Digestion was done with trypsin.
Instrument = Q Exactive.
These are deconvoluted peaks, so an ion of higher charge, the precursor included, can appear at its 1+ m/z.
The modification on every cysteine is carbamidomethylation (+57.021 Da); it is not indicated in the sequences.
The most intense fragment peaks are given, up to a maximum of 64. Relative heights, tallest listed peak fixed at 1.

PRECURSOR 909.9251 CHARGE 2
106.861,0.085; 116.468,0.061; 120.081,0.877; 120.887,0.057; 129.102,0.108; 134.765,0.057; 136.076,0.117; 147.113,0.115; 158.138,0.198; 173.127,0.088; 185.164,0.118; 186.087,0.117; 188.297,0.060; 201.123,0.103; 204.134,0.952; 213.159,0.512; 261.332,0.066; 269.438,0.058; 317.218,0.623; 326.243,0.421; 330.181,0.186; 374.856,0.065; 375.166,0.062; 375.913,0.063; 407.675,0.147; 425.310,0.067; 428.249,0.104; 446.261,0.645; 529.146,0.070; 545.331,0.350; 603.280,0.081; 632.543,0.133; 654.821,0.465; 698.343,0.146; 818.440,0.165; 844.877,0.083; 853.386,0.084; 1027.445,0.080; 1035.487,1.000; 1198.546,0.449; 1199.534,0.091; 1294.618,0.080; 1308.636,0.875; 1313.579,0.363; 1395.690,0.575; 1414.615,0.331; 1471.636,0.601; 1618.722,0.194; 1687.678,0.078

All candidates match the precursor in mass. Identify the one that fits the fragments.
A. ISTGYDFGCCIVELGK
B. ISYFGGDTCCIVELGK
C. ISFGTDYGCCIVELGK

ISFGTDYGCCIVELGK, candidate C.

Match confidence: high, 99%
Fragment ions: [(1035.487, "y9"), (204.134, "y2"), (120.081, "imm F"), (446.261, "y4"), (317.218, "y3"), (1471.636, "y13"), (213.159, "internal-IV"), (1198.546, "y10"), (1313.579, "y11"), (545.331, "y5"), (1414.615, "y12"), (1618.722, "y14"), (330.181, "b3-H2O"), (818.440, "y7"), (185.164, "internal-IV-CO"), (136.076, "imm Y"), (147.113, "y1"), (129.102, "y1-H2O"), (428.249, "y4-H2O"), (201.123, "b2"), (173.127, "a2"), (853.386, "y15²⁺"), (844.877, "y15-NH3²⁺"), (603.280, "b6-H2O")]